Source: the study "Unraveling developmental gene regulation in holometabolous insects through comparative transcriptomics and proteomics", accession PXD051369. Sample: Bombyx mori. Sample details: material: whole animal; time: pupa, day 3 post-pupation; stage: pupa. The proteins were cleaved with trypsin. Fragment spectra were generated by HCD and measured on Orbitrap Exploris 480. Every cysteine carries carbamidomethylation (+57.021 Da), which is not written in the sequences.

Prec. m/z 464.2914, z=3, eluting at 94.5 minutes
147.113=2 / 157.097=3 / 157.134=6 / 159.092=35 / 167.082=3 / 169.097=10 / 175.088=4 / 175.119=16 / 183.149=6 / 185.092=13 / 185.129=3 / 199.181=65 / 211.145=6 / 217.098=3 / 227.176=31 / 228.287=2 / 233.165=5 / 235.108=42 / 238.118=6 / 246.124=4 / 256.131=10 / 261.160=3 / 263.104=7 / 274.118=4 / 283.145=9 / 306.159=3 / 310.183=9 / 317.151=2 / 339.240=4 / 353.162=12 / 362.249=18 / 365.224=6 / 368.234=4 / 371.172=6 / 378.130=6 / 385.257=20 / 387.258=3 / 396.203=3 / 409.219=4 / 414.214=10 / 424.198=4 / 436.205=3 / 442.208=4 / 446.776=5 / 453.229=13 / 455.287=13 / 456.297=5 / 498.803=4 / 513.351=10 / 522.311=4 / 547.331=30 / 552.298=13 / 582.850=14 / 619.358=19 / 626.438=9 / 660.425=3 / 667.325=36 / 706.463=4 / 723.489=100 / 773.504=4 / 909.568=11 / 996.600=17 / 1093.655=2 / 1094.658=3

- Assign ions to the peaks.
  723.489  y6
199.181  a2
159.092  imm. W
227.176  b2
547.331  y9^2+
385.257  y3
362.249  y6^2+
996.600  y8
175.119  y1
582.850  y10^2+
185.092  int. PS
455.287  y7^2+
353.162  int. PSW-H2O
909.568  y7
256.131  int. APS
513.351  y4
169.097  int. AP
626.438  y5
183.149  int. PL-CO
371.172  int. PSW
238.118  int. APS-H2O
211.145  int. PL
157.134  int. LA-CO
365.224  y9^3+
446.776  y7-NH3^2+
246.124  int. SW-CO
498.803  y8^2+
368.234  y3-NH3
339.240  int. PLK
706.463  y6-NH3
274.118  int. SW
442.208  int. APSW
157.097  int. PS-CO
185.129  int. LA
167.082  int. PS-H2O
1093.655  y9

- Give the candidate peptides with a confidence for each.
  LLAPSWPLKPLR
Match confidence: 0.99
Other possibilities: none
Likely interfering peptide: DFDVFMR [z=2] - b2 263.104, y2 306.159, b3 378.130, y3 453.229, y4 552.298, y5 667.325